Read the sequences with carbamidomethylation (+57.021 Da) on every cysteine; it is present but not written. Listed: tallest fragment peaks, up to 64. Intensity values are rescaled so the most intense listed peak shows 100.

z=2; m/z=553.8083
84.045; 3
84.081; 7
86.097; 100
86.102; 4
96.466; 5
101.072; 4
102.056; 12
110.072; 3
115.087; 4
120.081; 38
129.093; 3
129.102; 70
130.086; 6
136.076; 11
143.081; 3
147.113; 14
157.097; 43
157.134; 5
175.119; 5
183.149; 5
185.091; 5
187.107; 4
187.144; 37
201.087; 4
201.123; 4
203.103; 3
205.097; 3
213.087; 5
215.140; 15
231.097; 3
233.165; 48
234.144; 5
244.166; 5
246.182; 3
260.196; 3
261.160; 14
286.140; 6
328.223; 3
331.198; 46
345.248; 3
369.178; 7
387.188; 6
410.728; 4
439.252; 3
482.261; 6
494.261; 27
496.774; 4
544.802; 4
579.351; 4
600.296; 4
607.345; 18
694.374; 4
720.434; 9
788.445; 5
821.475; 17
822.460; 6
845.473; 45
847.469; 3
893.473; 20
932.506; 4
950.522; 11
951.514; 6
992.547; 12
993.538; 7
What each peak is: 147.113 (y1 +K) | 234.144 (y2 +S) | 331.198 (y3 +P) | 494.261 (y4 +Y) | 607.345 (y5 +I) | 720.434 (y6 +I) | 821.475 (y7 +T) | 950.522 (y8 +E) | 157.097 (b2 +GV) | 286.140 (b3 +E) | 387.188 (b4 +T) | 130.086 (y1-NH3) | 932.506 (y8-H2O) | 369.178 (b4-H2O) | 482.261 (b5-H2O) | 129.102 (a2) | 544.802 (precursor-H2O 2+) | 185.091 (int(PS)) | 187.144 (int(TI-CO)) | 203.103 (int(ET-CO)) | 213.087 (int(ET-H2O)) | 215.140 (int(TI)) | 231.097 (int(ET)) | 328.223 (int(TII)) | 84.045 (E-H2O immonium) | 84.081 (K-NH3 immonium) | 86.097 (L/I immonium) | 102.056 (E immonium) | 136.076 (Y immonium)
Leading candidate: GVETIIYPSK
P(correct): 0.99
Monoisotopic mass: 1105.6019 Da
Protein: Uncharacterized protein (WBGene00304610, A0A8R1V4L7)
Residues: 260-269
Taxon: Pristionchus pacificus
Precursor neutral mass: 1105.602 Da
Order not shown by the fragments: G1-V2

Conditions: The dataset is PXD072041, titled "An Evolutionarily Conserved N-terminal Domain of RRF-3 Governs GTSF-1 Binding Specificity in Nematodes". The study's record names Caenorhabditis briggsae and Pristionchus pacificus. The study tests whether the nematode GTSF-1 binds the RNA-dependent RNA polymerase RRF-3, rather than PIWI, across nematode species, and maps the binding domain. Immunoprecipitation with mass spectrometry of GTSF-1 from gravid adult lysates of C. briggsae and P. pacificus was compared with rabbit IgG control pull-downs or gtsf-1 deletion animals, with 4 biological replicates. Experimental condition: material: whole animals (gravid adults); genotype: wild type; treatment: IgG control (rabbit IgG); time: adult; extract: immunoprecipitation. Proteins were cut into peptides with trypsin. Mass spectrometer Q Exactive Plus, fragmentation HCD.